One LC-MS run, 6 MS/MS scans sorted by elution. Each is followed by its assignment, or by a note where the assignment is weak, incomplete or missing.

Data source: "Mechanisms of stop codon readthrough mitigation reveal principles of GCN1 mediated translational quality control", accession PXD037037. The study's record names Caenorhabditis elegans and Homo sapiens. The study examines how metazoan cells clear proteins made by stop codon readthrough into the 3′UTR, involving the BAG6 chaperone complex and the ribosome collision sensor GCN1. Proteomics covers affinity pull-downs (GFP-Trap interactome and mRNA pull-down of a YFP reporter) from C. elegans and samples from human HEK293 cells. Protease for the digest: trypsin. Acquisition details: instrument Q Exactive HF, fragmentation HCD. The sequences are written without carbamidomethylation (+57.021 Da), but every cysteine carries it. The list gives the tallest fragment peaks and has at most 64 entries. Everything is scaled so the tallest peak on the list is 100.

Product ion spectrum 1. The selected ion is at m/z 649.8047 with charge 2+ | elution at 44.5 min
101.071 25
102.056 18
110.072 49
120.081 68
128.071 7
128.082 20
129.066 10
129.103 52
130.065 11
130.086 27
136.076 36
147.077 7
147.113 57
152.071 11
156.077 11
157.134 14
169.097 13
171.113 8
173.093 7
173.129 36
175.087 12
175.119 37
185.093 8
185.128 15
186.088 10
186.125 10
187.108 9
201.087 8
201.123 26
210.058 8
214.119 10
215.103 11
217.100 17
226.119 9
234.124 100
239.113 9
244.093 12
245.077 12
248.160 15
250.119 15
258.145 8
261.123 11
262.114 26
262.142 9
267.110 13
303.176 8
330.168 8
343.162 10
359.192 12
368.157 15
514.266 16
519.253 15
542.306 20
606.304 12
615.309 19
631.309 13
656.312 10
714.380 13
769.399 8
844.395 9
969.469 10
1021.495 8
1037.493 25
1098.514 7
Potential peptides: unidentified

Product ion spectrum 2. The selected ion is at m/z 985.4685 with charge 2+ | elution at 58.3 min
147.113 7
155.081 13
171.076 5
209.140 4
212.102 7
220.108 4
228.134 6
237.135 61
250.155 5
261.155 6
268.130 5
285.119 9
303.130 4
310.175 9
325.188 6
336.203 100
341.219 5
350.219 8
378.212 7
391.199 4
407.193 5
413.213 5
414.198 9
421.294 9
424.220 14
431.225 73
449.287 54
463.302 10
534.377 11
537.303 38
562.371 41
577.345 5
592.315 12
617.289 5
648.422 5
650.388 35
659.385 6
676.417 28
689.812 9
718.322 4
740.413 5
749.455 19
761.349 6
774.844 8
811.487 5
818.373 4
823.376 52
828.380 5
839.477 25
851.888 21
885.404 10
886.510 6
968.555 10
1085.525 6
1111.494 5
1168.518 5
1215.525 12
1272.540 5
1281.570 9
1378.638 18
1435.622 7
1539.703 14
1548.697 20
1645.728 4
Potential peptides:
1. GPLGPP(ox)GPP(ox)GPEGPNGEP(ox)GNK (75%)
2. other (25%)
Peak identities:
y4 431.23
y17++ 823.38
y18++ 851.89
y16 1548.70
y14 1378.64
b17 1539.70
b2 155.08
b7 592.32
y9 885.40
y4-NH3 414.20
int. P(ox)GN 285.12
y13 1281.57
y14++ 689.81
y16++ 774.84
y15 1435.62
y1 147.11
b12 1085.53
y2 261.16
b4 325.19
y6 617.29
y4-H2O 413.21
y12 1168.52
y11 1111.49
int. GPP(ox) 268.13
y8 828.38
b3-H2O 250.16
y17 1645.73
y15++ 718.32

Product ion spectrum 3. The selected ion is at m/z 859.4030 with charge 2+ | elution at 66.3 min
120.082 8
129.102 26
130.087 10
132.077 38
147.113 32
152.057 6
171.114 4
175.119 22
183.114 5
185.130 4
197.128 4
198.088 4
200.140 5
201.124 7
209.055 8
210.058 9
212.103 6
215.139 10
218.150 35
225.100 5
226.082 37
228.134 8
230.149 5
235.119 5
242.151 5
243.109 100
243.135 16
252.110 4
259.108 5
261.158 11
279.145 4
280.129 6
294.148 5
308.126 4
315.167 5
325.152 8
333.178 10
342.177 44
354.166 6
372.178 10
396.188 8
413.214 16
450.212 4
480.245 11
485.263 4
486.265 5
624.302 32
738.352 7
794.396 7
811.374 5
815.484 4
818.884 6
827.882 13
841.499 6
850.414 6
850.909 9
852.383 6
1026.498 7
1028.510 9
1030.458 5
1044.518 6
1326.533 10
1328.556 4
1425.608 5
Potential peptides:
1. NQVAM(diox)NPHNTVFDAK (90%)
Monoisotopic mass: 1716.7890 Da | Backbone bonds with an ion: 8 of 14 | Source protein: Heat shock protein hsp-1 (hsp-1, P09446) | Taxon: Caenorhabditis elegans
Peak identities:
b2 243.11
b3 342.18
b2-NH3 226.08
y2 218.15
y1 147.11
y1-H2O 129.10
b4 413.21
y4 480.25
y1-NH3 130.09
y3 333.18
y9 1028.51
b3-NH3 325.15
immonium F 120.08
b4-NH3 396.19
int. QV 228.13
y2-NH3 201.12
y13++ 738.35
int. NP 212.10
y2-H2O 200.14
y3-H2O 315.17
b2-H2O 225.10
int. PH 235.12
int. VA 171.11
int. HN 252.11
int. PHNT 450.21

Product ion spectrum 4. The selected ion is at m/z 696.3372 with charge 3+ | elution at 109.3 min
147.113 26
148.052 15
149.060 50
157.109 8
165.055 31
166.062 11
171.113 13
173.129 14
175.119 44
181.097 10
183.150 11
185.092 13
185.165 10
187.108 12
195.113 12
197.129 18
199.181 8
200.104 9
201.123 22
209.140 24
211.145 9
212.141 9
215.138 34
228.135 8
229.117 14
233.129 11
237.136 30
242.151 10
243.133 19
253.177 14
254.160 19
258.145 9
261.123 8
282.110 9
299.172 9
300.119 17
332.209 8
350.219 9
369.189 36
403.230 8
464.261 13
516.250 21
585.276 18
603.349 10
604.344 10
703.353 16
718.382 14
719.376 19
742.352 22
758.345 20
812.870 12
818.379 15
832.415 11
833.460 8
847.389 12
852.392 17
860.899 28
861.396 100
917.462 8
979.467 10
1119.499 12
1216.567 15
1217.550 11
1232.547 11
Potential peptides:
1. HVINYDLP(ox)SDVDEYVHR (70%)
2. other (30%)
Peak identities:
y1 175.12
b2 237.14
a2 209.14
b6 742.35
y5 703.35
y6 818.38
b4 464.26
y9 1119.50
y10 1232.55
b3 350.22
y1-H2O 157.11
b3-H2O 332.21

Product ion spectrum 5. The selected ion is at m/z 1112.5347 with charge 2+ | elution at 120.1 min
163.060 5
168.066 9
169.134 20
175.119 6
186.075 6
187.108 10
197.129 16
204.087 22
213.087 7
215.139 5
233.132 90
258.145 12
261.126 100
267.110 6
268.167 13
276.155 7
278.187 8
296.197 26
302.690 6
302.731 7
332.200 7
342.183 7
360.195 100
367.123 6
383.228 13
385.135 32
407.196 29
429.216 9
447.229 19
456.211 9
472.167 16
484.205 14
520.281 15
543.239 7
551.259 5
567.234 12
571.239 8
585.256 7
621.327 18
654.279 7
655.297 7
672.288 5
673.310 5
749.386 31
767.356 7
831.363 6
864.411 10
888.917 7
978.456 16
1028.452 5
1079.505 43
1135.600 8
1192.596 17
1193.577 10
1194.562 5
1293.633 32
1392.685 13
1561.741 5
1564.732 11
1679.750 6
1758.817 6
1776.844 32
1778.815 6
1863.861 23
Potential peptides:
1. M(ox)LVSPDGDVTITNDGATIMEK as its M+1 isotope (99%)
Monoisotopic mass: 2222.0447 Da | Backbone bonds with an ion: 14 of 20 | Source protein: T-complex protein 1 subunit epsilon (cct-5, P47209) | Taxon: Caenorhabditis elegans
Peak identities:
b3 360.20
b2 261.13
a2 233.13
y10 1079.51
y12 1293.63
y17 1776.84
int. PDGD 385.14
y7 749.39
y3 407.20
b3-CH4SO 296.20
y18 1863.86
b4 447.23
y5 621.33
y11 1192.60
b2-CH4SO 197.13
y9 978.46
y4 520.28
int. PDGDV 484.21
b4-CH4SO 383.23
y2-H2O 258.15
int. VS 187.11
y8 864.41
b4-H2O 429.22
int. PD 213.09
y2 276.16
y17++ 888.92
b3-H2O 342.18
a3 332.20
b8-CH4SO 767.36
y17-H2O 1758.82
b8 831.36
int. TI 215.14

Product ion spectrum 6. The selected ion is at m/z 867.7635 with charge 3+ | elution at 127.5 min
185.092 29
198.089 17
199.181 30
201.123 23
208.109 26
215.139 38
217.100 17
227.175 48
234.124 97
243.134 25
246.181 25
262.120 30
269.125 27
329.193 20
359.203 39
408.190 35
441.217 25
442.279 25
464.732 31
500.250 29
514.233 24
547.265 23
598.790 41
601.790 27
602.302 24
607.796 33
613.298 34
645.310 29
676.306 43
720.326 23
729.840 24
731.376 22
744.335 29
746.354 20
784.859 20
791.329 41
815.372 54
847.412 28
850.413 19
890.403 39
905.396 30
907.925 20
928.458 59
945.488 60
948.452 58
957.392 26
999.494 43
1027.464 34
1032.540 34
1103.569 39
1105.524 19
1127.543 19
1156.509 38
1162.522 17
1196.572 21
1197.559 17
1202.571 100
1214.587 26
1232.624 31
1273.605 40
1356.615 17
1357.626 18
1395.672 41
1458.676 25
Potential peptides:
1. RPDIM(ox)DALAQSIAPSIYEHDDVK as its M+1 isotope (95%)
Monoisotopic mass: 2599.2588 Da | Backbone bonds with an ion: 12 of 22 | Source protein: DNA replication licensing factor mcm-4 (mcm-4, Q95XQ8) | Taxon: Caenorhabditis elegans
Peak identities:
y10 1202.57
b8 928.46
b7 815.37
b9 999.49
b11-H2O++ 598.79
y11 1273.61
b7++ 408.19
y5 613.30
b11++ 607.80
b8++ 464.73
y7 905.40
b6 744.34
b9++ 500.25
y10++ 601.79
b11 1214.59
y2 246.18
b11-H2O 1196.57
y9 1105.52
b10 1127.54
b11-NH3 1197.56